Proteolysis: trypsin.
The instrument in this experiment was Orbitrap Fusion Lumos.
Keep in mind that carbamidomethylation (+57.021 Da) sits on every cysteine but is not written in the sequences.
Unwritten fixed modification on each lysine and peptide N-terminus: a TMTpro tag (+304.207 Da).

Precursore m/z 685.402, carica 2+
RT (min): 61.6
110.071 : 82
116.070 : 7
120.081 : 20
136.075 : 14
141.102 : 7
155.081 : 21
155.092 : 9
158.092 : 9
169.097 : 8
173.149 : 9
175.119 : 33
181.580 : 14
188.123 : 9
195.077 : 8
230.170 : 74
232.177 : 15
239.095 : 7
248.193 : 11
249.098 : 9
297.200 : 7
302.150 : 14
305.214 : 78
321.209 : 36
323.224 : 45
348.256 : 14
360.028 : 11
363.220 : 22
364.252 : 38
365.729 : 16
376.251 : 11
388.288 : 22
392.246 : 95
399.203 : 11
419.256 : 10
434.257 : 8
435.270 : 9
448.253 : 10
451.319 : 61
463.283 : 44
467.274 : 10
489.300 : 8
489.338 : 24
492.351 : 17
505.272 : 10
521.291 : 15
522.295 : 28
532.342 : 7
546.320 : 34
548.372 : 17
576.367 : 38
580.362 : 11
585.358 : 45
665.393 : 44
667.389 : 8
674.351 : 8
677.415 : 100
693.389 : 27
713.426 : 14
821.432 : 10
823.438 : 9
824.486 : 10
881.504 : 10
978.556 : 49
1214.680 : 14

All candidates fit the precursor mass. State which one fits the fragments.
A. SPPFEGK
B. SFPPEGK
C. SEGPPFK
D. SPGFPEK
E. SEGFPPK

The answer is D. Matched b and y ion counts: 5 for A, 3 for B, 4 for C, 10 for D and 5 for E.

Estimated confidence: high
Annotated peaks: 677.415 y3 | 392.246 b1 | 305.214 whole tag | 451.319 y1 | 978.556 y6 | 665.393 a4 | 364.252 a1 | 546.320 b3 | 693.389 b4 | 120.081 Imm-F | 302.150 int. PGF | 580.362 y2 | 399.203 int. PGFP | 824.486 y4 | 881.504 y5 | 489.300 b2